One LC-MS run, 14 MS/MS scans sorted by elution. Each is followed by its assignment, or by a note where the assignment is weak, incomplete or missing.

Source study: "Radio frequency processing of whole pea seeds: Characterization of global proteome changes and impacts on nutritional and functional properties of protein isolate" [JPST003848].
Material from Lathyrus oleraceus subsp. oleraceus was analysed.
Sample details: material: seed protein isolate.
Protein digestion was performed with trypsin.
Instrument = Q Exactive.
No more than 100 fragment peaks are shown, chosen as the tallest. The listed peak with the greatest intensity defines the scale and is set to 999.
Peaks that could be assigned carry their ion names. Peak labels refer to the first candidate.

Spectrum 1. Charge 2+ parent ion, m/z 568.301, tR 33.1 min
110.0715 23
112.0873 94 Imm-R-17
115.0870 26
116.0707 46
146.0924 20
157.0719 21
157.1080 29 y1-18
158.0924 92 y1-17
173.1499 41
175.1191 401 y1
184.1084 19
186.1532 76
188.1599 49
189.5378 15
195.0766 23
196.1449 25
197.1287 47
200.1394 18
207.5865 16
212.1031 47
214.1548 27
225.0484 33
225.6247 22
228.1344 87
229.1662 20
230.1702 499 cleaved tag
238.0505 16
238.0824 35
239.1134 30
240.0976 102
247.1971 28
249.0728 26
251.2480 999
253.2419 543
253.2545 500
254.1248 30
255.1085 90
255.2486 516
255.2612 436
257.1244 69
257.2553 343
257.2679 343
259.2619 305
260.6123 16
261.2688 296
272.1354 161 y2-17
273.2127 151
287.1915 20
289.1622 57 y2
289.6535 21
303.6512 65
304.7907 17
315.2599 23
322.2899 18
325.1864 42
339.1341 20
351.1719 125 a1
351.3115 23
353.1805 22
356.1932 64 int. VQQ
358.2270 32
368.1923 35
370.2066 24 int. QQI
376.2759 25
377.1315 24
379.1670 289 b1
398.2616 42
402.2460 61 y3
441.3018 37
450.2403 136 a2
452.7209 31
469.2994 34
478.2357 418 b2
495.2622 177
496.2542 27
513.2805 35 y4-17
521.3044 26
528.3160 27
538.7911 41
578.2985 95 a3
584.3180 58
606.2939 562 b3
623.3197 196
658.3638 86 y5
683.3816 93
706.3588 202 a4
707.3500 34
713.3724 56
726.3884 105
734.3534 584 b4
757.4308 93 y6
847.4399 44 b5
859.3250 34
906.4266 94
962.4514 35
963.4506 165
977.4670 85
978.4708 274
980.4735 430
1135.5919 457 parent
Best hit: [+229.1629]-C[+45.9877]VQQINR (fairly high)

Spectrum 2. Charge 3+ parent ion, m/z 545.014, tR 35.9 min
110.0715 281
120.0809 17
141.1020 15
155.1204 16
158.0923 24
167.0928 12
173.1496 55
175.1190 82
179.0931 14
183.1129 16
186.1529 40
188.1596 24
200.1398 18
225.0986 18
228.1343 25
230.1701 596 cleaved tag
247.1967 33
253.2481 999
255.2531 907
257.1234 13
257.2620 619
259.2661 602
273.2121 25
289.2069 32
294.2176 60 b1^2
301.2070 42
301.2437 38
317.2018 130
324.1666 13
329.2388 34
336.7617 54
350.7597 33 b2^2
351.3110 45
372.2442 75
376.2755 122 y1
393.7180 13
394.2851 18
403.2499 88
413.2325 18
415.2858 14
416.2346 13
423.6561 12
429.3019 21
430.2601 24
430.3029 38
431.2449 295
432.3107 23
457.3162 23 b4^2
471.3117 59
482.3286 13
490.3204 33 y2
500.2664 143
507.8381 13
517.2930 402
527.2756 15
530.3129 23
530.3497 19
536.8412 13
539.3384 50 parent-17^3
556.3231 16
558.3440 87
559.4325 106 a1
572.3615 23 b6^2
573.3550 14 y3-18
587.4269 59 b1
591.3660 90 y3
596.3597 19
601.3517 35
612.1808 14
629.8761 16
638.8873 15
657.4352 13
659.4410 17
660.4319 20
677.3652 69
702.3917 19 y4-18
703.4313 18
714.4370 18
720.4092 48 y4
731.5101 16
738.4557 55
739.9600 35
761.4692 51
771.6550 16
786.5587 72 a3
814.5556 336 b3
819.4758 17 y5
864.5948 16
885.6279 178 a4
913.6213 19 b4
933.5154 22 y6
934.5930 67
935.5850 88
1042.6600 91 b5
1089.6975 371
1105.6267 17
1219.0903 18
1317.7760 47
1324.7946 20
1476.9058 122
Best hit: [TMT6plex]-K[TMT6plex]LNVETNK[TMT6plex] (fairly high)

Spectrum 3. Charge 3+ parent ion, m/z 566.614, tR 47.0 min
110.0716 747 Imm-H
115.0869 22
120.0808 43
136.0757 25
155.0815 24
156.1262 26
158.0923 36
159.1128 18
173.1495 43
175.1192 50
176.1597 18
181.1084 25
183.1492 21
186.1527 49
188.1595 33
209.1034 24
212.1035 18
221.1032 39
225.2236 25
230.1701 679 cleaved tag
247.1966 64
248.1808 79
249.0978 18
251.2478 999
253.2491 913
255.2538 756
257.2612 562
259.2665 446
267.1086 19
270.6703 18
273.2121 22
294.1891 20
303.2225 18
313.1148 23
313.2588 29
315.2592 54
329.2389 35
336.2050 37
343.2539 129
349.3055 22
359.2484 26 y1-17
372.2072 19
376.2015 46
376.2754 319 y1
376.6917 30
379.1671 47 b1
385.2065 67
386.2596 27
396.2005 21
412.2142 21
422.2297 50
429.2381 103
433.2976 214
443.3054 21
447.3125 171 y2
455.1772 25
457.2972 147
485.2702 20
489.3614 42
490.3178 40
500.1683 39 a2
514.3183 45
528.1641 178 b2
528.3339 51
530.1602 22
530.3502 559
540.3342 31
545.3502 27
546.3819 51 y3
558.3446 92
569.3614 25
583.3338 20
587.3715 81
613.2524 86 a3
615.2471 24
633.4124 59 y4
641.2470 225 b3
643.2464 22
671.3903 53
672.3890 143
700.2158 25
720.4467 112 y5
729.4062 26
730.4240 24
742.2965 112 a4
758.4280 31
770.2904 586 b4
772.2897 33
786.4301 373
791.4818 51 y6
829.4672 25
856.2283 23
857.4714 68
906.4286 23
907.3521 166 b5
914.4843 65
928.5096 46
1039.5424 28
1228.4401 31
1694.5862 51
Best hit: [+229.1629]-C[+45.9877]C[+45.9877]LEHASSVAK[+229.1629] (fairly high)

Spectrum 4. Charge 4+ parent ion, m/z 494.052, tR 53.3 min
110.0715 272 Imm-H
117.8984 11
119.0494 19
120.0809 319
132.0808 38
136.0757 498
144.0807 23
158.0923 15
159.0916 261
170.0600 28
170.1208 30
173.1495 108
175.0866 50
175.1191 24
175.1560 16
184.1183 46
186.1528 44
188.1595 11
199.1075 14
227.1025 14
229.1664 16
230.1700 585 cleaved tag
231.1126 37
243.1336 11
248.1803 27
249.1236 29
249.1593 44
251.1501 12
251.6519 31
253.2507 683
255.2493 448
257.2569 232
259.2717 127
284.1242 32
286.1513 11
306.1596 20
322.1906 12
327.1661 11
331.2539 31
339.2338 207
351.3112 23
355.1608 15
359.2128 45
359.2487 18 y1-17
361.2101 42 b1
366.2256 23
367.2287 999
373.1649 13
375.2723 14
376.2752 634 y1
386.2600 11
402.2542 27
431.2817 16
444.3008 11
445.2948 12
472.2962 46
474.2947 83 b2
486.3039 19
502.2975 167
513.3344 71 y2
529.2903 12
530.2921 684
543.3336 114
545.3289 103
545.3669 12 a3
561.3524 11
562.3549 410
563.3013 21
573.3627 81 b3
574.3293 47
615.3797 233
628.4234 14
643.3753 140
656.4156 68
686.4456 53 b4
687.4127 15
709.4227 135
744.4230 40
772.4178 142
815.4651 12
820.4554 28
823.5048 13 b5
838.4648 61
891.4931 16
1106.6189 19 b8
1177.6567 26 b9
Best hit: [TMT6plex]-MLVLHPEGAVALHK[TMT6plex] (fairly high)
Likely interfering peptide: [TMT6plex]-HYIEFWK[TMT6plex] (3+), giving b2 530.2921, y2 562.3549, b3 643.3753, y3 709.4227, b4 772.4178, y4 838.4648

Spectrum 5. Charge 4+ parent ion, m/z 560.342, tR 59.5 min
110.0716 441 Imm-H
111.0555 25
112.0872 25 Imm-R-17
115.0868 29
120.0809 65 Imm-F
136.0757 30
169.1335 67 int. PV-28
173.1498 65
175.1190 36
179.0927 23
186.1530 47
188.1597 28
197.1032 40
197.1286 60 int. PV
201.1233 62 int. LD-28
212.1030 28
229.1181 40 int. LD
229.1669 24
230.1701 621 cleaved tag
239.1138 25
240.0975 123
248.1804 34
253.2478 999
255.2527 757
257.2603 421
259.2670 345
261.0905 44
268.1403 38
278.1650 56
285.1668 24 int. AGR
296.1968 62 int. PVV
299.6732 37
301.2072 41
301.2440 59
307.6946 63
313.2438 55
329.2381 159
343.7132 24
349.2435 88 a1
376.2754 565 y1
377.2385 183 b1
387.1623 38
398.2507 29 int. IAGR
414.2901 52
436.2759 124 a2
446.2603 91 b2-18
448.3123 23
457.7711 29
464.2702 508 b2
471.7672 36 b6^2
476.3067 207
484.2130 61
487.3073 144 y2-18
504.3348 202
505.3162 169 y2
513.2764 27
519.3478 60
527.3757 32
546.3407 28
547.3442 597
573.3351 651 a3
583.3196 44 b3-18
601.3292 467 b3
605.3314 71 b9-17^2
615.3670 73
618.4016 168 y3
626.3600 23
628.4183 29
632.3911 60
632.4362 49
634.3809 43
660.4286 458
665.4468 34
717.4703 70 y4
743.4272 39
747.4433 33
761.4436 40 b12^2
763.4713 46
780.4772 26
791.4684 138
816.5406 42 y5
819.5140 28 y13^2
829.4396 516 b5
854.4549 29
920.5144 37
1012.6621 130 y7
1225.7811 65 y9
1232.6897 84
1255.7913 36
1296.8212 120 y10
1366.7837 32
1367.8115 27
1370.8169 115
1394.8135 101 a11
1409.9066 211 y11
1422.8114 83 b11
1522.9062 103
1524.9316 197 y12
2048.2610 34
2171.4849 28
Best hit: [TMT6plex]-FSHLDIAGRPVVVLEK[TMT6plex] (high)
Likely interfering peptide: [TMT6plex]-VFAIMEQQQK[TMT6plex] (3+), giving b2 476.3067, y2 504.3348, b3 547.3442, y3 632.3911, b4 660.4286, b5 791.4684, b6 920.5144

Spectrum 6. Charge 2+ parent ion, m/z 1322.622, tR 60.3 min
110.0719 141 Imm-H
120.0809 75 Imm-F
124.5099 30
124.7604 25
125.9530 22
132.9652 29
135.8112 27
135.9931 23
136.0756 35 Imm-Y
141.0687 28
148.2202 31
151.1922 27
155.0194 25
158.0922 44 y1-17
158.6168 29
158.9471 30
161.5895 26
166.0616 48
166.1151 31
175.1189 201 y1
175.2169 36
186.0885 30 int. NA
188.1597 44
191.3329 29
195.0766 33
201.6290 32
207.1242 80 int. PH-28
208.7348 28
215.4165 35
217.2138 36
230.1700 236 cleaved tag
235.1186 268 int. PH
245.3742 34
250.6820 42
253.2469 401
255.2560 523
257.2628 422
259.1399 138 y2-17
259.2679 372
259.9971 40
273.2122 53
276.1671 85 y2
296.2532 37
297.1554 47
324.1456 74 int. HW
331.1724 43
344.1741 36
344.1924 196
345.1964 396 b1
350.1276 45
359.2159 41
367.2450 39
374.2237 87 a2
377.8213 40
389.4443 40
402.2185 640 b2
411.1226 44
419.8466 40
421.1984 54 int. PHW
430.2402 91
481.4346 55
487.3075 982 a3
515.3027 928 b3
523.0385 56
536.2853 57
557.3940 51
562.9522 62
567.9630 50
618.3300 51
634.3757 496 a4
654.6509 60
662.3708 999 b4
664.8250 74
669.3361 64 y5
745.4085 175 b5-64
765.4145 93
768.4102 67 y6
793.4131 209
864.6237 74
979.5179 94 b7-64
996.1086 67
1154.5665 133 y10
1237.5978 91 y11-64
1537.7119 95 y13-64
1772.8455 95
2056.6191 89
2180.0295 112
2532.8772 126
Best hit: [TMT6plex]-DGIFM[Oxidation]PHWNM[Oxidation]NANSVMYVTR (medium); alternatively [TMT6plex]-DGIFMPHW[Oxidation]NM[Oxidation]NANSVMYVTR (very low)
Same sequence; the site is what is uncertain.

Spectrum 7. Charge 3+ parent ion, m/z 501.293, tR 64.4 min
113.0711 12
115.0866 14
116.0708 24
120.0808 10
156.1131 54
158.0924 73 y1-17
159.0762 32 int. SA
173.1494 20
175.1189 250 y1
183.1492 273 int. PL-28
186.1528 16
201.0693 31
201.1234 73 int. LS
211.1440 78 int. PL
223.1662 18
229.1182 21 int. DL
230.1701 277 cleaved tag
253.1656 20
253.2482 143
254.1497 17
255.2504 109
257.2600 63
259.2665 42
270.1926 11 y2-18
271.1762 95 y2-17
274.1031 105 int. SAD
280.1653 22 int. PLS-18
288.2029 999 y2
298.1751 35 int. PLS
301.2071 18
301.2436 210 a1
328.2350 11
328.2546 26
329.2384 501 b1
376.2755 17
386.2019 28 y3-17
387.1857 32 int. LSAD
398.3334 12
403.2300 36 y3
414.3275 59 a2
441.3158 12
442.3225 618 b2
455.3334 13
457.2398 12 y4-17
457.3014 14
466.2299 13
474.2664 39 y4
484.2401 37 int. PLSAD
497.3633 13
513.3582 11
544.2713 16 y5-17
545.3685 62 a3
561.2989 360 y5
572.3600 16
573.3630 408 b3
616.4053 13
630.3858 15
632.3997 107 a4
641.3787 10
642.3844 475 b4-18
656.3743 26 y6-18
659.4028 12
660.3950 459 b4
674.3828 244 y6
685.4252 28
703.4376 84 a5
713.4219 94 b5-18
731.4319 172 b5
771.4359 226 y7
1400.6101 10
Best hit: [TMT6plex]-VLMSAPLSADLR (high)

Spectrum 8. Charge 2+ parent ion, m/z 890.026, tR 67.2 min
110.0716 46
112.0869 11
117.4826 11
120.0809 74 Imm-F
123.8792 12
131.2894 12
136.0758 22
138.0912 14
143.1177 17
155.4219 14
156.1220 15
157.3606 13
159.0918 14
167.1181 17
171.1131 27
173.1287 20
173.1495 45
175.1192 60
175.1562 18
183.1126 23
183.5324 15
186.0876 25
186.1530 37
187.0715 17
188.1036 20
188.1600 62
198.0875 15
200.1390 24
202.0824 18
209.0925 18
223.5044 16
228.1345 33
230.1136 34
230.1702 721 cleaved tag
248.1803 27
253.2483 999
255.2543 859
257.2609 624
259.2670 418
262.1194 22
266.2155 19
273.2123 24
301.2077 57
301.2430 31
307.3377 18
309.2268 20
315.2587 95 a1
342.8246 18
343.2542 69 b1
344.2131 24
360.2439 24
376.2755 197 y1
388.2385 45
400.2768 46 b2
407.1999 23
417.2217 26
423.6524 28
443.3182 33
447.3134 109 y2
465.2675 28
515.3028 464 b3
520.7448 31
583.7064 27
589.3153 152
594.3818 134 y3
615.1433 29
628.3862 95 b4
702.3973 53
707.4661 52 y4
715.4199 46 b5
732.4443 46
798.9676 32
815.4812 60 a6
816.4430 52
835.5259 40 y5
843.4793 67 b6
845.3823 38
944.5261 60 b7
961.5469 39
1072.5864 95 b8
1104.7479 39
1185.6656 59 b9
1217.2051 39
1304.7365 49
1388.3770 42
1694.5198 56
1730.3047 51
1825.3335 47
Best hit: [TMT6plex]-LGDLSQTQIFAK[TMT6plex] (high)

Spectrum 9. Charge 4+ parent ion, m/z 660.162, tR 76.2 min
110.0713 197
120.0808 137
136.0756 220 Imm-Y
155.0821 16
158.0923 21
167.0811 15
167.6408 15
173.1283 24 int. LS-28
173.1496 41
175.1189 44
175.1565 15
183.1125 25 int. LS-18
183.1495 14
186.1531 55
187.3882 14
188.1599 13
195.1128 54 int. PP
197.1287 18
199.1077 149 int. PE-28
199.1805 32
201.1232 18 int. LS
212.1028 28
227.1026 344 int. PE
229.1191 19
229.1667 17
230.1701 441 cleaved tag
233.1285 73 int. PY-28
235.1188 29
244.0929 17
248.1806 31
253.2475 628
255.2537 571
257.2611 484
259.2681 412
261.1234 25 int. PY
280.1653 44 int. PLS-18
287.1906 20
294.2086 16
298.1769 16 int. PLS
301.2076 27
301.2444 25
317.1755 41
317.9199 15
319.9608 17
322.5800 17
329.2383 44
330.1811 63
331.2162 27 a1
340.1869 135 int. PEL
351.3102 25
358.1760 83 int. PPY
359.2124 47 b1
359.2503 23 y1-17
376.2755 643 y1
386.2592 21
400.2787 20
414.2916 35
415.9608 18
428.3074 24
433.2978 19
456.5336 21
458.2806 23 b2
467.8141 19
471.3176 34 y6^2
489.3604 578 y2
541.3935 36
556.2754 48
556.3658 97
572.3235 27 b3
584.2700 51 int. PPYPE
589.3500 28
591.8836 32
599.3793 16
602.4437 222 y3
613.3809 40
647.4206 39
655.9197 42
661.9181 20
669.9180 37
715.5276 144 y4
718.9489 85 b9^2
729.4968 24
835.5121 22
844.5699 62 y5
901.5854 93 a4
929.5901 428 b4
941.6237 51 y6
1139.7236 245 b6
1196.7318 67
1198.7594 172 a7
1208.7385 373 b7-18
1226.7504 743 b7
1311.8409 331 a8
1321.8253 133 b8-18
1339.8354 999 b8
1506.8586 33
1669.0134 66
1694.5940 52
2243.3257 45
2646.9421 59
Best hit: [TMT6plex]-EVNK[TMT6plex]PLSLPPYPELILK[TMT6plex] (high)

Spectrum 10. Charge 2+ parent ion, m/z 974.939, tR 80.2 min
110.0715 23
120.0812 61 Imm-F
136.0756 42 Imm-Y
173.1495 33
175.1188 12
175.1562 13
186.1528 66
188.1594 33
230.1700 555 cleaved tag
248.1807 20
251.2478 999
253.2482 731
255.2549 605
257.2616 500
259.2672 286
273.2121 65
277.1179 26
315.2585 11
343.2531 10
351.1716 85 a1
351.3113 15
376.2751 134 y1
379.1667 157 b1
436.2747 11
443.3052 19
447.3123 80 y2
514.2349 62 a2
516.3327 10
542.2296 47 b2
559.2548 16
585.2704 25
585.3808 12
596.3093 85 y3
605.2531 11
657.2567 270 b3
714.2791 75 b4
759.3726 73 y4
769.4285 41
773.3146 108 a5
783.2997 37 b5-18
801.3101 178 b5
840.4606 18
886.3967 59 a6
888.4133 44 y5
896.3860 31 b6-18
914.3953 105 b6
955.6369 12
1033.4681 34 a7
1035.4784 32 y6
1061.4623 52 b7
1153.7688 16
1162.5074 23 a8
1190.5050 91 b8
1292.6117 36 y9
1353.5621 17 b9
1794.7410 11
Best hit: [+229.1629]-C[+45.9877]YDGSLFEYC[+45.9877]AK[+229.1629] (fairly high)

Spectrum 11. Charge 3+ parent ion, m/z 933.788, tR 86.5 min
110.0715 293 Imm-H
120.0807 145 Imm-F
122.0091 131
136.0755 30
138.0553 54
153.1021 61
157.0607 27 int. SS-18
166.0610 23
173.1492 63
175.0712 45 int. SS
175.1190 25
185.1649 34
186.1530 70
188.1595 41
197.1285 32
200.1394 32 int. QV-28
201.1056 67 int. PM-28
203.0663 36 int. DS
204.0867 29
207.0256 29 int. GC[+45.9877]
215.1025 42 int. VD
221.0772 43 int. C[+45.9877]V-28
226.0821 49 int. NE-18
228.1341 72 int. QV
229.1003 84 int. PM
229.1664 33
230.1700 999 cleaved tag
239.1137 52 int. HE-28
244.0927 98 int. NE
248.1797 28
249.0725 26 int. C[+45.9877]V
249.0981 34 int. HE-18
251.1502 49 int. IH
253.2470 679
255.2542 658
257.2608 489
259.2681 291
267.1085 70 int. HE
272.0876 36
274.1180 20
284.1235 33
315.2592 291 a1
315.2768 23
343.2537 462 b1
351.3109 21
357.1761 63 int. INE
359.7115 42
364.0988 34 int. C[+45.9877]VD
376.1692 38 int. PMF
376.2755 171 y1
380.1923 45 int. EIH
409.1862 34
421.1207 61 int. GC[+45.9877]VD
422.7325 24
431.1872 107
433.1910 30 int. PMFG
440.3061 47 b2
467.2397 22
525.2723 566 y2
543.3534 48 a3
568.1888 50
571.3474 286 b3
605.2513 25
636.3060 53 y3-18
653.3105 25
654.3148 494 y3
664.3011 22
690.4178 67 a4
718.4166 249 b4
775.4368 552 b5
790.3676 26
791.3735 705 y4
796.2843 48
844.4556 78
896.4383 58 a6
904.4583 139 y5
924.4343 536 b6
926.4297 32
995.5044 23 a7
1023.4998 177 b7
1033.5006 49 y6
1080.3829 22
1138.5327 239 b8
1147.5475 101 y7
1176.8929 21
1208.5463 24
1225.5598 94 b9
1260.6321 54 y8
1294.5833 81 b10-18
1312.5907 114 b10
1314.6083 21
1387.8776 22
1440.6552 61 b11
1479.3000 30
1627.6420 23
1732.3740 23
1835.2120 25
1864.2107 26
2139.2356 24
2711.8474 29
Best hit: [+229.1629]-LPMFGC[+45.9877]VDSSQVINEIHEC[+45.9877]K[+229.1629] (fairly high)

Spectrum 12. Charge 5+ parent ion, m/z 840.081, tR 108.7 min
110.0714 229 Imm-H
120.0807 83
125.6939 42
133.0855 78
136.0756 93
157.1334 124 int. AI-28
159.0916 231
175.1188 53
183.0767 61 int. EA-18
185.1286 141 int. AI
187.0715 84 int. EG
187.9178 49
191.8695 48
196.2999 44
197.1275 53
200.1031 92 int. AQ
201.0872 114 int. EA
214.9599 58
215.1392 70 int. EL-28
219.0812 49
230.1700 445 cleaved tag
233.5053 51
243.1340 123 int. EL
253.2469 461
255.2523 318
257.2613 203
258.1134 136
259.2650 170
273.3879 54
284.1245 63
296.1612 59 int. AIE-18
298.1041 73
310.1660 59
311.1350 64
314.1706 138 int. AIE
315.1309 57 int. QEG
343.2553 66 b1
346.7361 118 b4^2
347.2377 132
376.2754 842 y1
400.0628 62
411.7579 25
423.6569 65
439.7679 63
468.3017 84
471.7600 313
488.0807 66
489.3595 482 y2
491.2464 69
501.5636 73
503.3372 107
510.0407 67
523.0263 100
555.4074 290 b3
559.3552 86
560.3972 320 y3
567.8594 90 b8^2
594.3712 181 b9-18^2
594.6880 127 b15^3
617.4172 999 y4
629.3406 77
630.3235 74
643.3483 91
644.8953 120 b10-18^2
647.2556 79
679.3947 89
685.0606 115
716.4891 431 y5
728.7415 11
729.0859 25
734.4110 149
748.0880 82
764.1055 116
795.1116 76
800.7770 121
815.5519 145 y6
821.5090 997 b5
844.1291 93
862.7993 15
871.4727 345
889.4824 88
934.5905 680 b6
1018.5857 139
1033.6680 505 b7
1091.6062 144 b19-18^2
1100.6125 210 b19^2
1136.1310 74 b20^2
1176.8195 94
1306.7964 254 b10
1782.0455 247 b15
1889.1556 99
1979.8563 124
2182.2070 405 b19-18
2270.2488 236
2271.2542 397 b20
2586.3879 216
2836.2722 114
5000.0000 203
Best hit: [TMT6plex]-LVLHELVTATPHLGASTTEAQEGVAIEIAEAVVGALK[TMT6plex] (fairly high)

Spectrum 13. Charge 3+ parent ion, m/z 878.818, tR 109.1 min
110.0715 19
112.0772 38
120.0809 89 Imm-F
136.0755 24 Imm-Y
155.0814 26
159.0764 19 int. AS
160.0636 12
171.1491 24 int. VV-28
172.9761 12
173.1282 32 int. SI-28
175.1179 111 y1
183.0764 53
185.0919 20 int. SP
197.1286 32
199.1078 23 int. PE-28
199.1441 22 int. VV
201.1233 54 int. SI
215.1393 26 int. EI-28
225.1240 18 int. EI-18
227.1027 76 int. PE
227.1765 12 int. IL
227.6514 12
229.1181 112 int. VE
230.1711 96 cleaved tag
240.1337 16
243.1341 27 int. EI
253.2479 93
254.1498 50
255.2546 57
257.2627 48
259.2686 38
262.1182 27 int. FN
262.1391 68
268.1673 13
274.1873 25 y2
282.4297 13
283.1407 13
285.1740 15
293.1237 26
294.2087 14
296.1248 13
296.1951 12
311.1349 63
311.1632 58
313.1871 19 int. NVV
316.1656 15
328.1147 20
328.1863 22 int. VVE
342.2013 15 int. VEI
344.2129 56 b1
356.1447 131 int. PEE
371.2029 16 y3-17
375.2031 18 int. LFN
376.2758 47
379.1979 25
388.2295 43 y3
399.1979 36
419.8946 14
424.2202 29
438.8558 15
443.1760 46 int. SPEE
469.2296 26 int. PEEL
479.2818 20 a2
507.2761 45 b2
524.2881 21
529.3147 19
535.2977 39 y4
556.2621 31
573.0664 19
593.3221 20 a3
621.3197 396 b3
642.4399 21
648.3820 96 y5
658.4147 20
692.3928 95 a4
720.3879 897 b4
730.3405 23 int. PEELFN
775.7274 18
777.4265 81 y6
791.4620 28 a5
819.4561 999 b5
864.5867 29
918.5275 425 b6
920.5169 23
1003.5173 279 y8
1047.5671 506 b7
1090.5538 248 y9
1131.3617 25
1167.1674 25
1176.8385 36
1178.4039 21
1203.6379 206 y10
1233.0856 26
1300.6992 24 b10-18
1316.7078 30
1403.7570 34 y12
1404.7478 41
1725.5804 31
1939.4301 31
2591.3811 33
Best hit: [TMT6plex]-NYNVVVEIASILSPEELFNVR (high)

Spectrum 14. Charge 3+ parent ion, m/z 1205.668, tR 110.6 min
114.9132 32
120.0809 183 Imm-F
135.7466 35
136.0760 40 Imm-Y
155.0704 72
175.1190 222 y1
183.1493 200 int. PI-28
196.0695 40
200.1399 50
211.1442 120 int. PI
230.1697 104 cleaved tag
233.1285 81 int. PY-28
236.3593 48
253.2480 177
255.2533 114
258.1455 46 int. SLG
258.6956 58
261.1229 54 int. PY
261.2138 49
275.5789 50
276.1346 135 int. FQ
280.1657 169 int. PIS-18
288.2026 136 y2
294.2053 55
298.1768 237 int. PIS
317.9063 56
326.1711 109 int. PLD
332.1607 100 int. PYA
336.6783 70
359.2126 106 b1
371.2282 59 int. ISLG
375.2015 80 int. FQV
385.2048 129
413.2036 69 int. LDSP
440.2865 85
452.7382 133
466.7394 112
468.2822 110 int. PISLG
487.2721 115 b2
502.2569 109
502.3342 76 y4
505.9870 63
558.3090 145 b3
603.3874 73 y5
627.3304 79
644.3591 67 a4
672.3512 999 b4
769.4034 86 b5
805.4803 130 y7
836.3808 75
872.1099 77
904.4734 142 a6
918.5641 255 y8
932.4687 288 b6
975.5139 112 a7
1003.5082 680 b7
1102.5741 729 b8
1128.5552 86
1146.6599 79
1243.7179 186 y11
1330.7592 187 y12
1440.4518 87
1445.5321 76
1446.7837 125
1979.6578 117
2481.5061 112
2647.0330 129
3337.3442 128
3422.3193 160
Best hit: [TMT6plex]-EQANPYAVPISLGIFQVLDSPLDITTTTIIR (high)